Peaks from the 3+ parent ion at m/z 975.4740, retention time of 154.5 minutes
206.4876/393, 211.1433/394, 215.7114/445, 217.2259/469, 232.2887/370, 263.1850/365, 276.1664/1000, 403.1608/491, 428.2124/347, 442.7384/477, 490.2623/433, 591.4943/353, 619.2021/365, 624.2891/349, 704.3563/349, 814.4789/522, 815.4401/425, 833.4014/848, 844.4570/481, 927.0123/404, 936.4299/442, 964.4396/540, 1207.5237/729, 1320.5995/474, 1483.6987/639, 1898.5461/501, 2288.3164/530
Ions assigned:
m/z 276.17: y(2) +TR
m/z 490.26: y(4) +VD
m/z 704.36: y(6) +VD
m/z 833.40: y(7) +E
m/z 964.44: y(8) +M
m/z 1207.52: y(10) +EN
m/z 1320.60: y(11) +L
m/z 844.46: b(8)
m/z 211.14: internal IP
Candidate: EGVFQGLIPILNC[Carbamidomethyl]YLENMEVDVDTR, fairly high, 90%
Modifications: carbamidomethylation on C13; Theoretical neutral mass: 2923.4096 Da; Bonds covered: 8 of 24; Precursor neutral mass: 2923.400 Da; Residues whose order the peaks leave open: E1-I8, P9-Y14, E16-N17, V20-D21, V22-D23, T24-R25

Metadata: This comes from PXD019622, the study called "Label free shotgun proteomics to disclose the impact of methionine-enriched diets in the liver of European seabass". The sample comes from Dicentrarchus labrax. European seabass juveniles were fed plant-based diets with four dietary methionine levels (0.77%, 1%, 1.36% and 1.66% w/w; 1% is the reference diet) for 85 days in triplicate tanks. Liver proteomes of three fish per tank (nine per diet) were compared by label-free shotgun proteomics to assess the hepatic response to methionine supplementation. Experimental condition: material: liver; time: 85 days of feeding. Peptides were generated by digestion with trypsin. Data acquired on Q Exactive.